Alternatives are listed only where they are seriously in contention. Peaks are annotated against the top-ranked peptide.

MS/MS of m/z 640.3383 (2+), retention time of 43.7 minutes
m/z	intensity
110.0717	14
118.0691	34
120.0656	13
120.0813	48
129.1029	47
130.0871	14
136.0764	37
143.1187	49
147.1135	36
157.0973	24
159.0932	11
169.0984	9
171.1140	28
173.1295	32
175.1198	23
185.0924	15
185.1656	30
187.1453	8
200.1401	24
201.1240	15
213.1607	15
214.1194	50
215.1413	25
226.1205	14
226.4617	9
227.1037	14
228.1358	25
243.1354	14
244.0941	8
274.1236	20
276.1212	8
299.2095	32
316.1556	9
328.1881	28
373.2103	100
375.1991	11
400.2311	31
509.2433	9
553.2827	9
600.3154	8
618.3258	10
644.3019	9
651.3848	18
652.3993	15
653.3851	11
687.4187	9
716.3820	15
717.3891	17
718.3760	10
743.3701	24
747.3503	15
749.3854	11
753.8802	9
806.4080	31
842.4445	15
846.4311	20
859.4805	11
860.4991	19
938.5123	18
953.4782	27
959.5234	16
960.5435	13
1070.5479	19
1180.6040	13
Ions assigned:
  120.0813 F immonium
  129.1029 a2
  130.0871 y1-NH3
  136.0764 Y immonium
  147.1135 y1
  157.0973 b2
  214.1194 b3
  228.1358 int. GGL
  373.2103 y3
  375.1991 y7^2
  749.3854 y7
  806.4080 y8
  953.4782 y9
  1180.6040 y12
Ranking:
* VGGLFGGGYVPEK	99%
PTMs: none; Formula: C60H90N14O17; Precursor mass error: +0.9 ppm

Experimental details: Proteins were cut into peptides with trypsin. Acquired with HCD fragmentation.